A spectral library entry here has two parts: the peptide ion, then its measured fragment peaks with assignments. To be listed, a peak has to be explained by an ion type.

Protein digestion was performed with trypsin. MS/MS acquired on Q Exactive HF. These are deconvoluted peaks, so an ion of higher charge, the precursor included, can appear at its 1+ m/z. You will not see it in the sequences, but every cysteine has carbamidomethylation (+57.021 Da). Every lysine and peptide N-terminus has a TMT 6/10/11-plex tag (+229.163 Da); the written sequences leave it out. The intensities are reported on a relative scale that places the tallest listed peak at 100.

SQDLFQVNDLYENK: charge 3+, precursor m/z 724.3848
120.0805 = 60 F immonium,
136.0752 = 22 Y immonium,
200.1384 = 3 internal-QV-CO,
214.1178 = 3 internal-VN,
228.1333 = 2 internal-QV,
230.0762 = 9 internal-ND,
230.1692 = 63 tag ion,
276.1328 = 9 internal-FQ,
317.2007 = 5 b(1),
329.1437 = 6 internal-VND,
343.1593 = 4 internal-NDL,
376.2738 = 35 y(1),
417.2635 = 2 a(2),
445.2589 = 7 b(2),
473.2898 = 5 y(2)-NH3,
490.3163 = 33 y(2),
560.2850 = 100 b(3),
601.3474 = 7 y(3)-H2O,
602.3307 = 3 y(3)-NH3,
619.3583 = 32 y(3),
645.3737 = 4 a(4),
673.3685 = 73 b(4),
782.4207 = 25 y(4),
792.4419 = 10 a(5),
820.4361 = 35 b(5),
895.5060 = 3 y(5),
920.4993 = 8 a(6),
948.4941 = 29 b(6),
1010.5308 = 2 y(6),
1124.5741 = 3 y(7),
1276.6285 = 5 b(9)
Estimated confidence: almost certain, 99%

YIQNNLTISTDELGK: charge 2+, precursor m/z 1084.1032
136.0755 = 4 Y immonium,
230.1695 = 100 tag ion,
365.2368 = 21 a(1),
376.2736 = 22 y(1),
393.2321 = 54 b(1),
433.2951 = 15 y(2),
506.3151 = 18 b(2),
546.3788 = 7 y(3),
634.3733 = 11 b(3),
675.4205 = 6 y(4),
862.4576 = 16 b(5),
978.5254 = 5 y(7),
1076.5886 = 13 b(7)
Estimated confidence: almost certain, 99%

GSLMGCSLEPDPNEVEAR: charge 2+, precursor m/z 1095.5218
158.0921 = 2 y(1)-NH3,
175.1189 = 15 y(1),
212.1028 = 6 internal-PN,
230.1699 = 19 tag ion,
246.1560 = 22 y(2),
287.1915 = 6 b(1),
341.1452 = 17 internal-PNE,
346.2283 = 3 a(2),
374.2232 = 11 b(2),
440.2131 = 6 internal-PNEV,
459.3128 = 12 a(3),
474.2666 = 6 y(4),
487.3068 = 14 b(3),
618.3477 = 10 b(4),
675.3699 = 3 b(5),
700.3242 = 4 y(6)-NH3,
814.4047 = 100 y(7),
894.4324 = 6 a(7),
922.4302 = 8 b(7),
1164.5562 = 12 b(9)
Estimated confidence: almost certain, 99%